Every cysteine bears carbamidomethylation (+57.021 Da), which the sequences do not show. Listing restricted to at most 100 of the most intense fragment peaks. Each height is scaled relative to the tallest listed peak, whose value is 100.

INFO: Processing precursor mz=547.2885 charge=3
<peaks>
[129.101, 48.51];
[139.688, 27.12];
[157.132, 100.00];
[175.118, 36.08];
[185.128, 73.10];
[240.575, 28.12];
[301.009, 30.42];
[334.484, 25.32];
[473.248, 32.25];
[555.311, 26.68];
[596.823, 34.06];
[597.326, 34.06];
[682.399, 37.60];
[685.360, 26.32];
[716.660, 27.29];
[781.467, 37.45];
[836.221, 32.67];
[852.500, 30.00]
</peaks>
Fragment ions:
157.13	a2
185.13	b2
682.40	y5
781.47	y6
175.12	y1
852.50	y7
555.31	y9^2
Call: LAAQM(ox)EQAVEHLKR, probability 90%
Mods: oxidation on M5; Theoretical neutral mass: 1638.8512 Da; Backbone bonds with an ion: 6 of 13; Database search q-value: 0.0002; Source protein: Ribosome-recycling factor (frr, A0A0K2GB51); Species: Nitrospira moscoviensis

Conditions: This sample is of Nitrospira moscoviensis origin. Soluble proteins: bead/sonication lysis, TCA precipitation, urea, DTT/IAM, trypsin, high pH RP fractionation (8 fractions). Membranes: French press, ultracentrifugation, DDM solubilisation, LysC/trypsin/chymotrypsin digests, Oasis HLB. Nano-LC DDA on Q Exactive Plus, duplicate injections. Recorded for this sample: run type: fraction series; strain: M-1; genome: NZ_CP011801.1; material: cells; medium: NOB mineral salts medium with nitrite; setting: membrane bioreactor, steady state; extract: soluble protein fraction, high pH reversed-phase fractionated; fraction: high pH fraction 6. Enzyme: trypsin.